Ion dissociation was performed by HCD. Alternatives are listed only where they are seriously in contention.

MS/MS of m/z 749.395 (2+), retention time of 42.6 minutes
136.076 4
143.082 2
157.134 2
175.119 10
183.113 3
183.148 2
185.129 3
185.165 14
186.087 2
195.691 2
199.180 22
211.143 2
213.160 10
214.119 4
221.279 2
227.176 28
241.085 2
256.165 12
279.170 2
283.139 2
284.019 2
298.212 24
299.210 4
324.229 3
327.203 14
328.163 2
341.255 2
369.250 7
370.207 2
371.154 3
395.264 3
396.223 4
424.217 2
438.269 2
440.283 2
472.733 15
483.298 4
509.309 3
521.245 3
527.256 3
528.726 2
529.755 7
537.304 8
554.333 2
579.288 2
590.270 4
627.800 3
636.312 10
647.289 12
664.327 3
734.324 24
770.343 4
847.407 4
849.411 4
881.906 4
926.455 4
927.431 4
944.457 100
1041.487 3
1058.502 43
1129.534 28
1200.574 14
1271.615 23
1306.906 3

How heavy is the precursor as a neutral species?
By the relation M = (m/z − 1.00728) × 2, M is 1496.775 Da.

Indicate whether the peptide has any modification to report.
The answer is no.

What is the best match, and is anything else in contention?
ILAAANPISGHYDR
Reliability: almost certain, 99%

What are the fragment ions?
| m/z | ion |
|---|---|
| 175.119 | y1 |
| 590.270 | y4 |
| 647.289 | y5 |
| 734.324 | y6 |
| 847.407 | y7 |
| 944.457 | y8 |
| 472.733 | y8++ |
| 1058.502 | y9 |
| 529.755 | y9++ |
| 1129.534 | y10 |
| 1200.574 | y11 |
| 1271.615 | y12 |
| 636.312 | y12++ |
| 227.176 | b2 |
| 298.212 | b3 |
| 369.250 | b4 |
| 440.283 | b5 |
| 554.333 | b6 |
| 926.455 | y8-H2O |
| 927.431 | y8-NH3 |
| 521.245 | y9-NH3++ |
| 627.800 | y12-NH3++ |
| 537.304 | b6-NH3 |
| 199.180 | a2 |
| 341.255 | a4 |
| 143.082 | int. AA |
| 157.134 | int. LA-CO |
| 183.148 | int. PI-CO |
| 185.129 | int. LA |
| 186.087 | int. AN |
| 211.143 | int. PI |
| 214.119 | int. AAA |
| 256.165 | int. LAA |
| 283.139 | int. ANP |
| 327.203 | int. LAAA |
| 328.163 | int. AAAN |
| 396.223 | int. ANPI |
| 136.076 | Y immonium |

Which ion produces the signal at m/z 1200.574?
For m/z 1200.574, the assignment is y11: the last 11 residues (AANPISGHYDR), charge 1+.